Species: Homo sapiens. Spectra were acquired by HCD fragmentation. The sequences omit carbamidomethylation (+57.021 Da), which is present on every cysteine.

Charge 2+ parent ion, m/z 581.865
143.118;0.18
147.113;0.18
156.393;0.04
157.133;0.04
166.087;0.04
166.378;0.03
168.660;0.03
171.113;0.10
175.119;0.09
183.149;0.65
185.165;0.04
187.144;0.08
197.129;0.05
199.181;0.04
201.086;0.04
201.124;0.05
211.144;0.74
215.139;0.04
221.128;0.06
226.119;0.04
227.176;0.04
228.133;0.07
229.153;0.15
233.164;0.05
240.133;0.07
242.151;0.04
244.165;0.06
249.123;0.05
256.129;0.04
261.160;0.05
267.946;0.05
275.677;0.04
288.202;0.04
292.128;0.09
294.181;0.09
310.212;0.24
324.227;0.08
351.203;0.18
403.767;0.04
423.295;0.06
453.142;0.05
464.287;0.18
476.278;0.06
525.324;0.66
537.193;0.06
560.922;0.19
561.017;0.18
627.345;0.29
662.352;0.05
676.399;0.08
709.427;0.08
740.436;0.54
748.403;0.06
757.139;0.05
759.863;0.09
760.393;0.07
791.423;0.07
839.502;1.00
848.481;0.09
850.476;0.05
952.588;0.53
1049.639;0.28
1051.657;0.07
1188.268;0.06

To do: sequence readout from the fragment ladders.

The precursor at m/z 581.865, charge 2+, has a neutral mass of 1161.715 Da.

Series: y; read from: C-terminus; start: water plus a proton (19.018):
y1 147.113: +128.095 = K
y2 294.181: +147.068 = F
y3 351.203: +57.022 = G
y4 464.287: +113.084 = L/I
y5 627.345: +163.058 = Y
y6 740.436: +113.091 = L/I
y7 839.502: +99.066 = V
y8 952.588: +113.086 = L/I
y9 1049.639: +97.051 = P
Subtracting the last y ion from MH+: 113.08 = L/I

The b-ion series, read from the N-terminus, with a start of 1.007 (one proton):
b2 211.144: +210.137 = a gap that could be L/I + P
b3 324.227: +113.083 = L/I
b4 423.295: +99.068 = V

Spectrum assigned to IPLVIYLGFK (calc. 1161.716 Da). These steps cannot tell L from I.

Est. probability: 99%
Fragment annotation:
- LG-CO internal, 143.118
- y1, 147.113
- LG internal, 171.113
- a2, 183.149
- b2, 211.144
- y2, 294.181
- PLV internal, 310.212
- b3, 324.227
- y3, 351.203
- b4, 423.295
- y4, 464.287
- y9(2+), 525.324
- y5, 627.345
- y6, 740.436
- y7, 839.502
- y8, 952.588
- y9, 1049.639